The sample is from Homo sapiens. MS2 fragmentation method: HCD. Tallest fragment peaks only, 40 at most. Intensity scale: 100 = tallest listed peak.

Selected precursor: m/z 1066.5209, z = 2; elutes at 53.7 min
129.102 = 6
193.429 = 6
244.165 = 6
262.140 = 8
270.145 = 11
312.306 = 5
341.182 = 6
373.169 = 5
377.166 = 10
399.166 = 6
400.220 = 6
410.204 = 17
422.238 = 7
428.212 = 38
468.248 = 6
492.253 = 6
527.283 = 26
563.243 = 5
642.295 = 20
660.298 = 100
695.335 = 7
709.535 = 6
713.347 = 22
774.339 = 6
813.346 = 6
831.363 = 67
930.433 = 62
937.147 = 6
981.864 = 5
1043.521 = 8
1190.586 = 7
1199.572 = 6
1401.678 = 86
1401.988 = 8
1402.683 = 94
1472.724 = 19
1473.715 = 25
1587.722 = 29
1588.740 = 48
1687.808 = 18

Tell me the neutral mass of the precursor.
In daltons, 2131.027, from (m/z − 1.00728) × 2.

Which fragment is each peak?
{"262.14": "y2", "377.17": "y3", "563.24": "y4", "660.30": "y5", "774.34": "y6", "831.36": "y7", "930.43": "y8", "1043.52": "y9", "1190.59": "y10", "1401.68": "y12", "1587.72": "y14", "1472.72": "b15", "129.10": "y1-H2O", "642.30": "y5-H2O", "813.35": "y7-H2O", "270.15": "b3-H2O", "428.21": "b5-H2O", "527.28": "b6-H2O", "713.35": "b8-H2O", "373.17": "int. GTVD", "399.17": "int. PWD", "1402.68": "y12+i", "1473.72": "b15+i"}

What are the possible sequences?
SSLGTVDAPNFIVGNPWDDK (confident)

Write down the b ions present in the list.
b15.